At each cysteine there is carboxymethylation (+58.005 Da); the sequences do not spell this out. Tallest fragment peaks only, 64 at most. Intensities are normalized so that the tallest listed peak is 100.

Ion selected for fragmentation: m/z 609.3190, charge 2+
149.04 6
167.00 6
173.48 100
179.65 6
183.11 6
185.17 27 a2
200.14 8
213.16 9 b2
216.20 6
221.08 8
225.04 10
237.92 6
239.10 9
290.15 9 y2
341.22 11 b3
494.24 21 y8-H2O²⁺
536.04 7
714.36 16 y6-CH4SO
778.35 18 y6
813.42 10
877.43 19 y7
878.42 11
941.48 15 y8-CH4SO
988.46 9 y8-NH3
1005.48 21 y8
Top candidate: IVQVNNM[+15.9949]LDR
Estimated probability: 0.90
PTMs: oxidation on M7 | Molecular formula: C50H88N16O17S | Precursor mass error: +0.0 ppm | Intensity explained: 47% | Backbone bonds with an ion: 4 of 9 | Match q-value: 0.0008 | Stretches of unproven order: I1-V2, N5-L8, D9-R10

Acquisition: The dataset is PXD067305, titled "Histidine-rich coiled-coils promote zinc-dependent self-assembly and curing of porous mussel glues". Organism: Mytilus edulis. Proteolytic enzyme: trypsin. Instrument = Orbitrap Fusion.